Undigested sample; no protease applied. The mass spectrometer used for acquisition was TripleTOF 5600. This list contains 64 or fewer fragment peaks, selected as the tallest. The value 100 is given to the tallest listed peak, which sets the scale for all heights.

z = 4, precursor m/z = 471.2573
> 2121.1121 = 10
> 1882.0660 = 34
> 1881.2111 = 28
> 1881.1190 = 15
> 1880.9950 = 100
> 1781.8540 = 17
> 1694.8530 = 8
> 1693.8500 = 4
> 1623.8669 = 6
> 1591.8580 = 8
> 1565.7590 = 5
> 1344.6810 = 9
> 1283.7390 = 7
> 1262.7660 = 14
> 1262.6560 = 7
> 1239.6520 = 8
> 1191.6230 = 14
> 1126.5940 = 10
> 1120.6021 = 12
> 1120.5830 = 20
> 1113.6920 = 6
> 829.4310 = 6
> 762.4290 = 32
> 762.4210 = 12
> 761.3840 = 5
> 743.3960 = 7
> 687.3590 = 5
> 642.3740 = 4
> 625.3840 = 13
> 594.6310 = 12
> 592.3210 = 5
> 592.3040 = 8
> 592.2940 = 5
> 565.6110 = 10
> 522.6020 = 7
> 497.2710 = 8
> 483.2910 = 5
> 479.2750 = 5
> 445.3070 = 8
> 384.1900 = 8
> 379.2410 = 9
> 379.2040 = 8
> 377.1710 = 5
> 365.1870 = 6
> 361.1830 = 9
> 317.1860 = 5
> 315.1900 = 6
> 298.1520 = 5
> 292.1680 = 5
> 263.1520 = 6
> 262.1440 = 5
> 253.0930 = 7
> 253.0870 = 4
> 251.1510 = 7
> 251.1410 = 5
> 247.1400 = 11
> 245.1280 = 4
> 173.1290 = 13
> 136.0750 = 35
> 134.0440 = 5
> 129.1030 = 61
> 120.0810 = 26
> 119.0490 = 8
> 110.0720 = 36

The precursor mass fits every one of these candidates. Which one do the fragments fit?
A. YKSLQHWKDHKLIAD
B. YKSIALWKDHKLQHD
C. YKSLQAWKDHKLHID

C (YKSLQAWKDHKLHID). Matched b and y ions stand at 4 for A, 4 for B and 10 for C.

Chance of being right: 0.98
Identified fragments:
ion	m/z
immonium H	110.07
y1	134.04
immonium Y	136.08
b2	292.17
b3-H2O	361.18
b3	379.20
int HKL	379.24
y3	384.19
y4-H2O	479.28
y4	497.27
y5	625.38
y11-NH3(2+)	687.36
y12-H2O(2+)	743.40
y6	762.43
b9	1120.58
y9	1191.62
b10-H2O	1239.65
y10	1262.66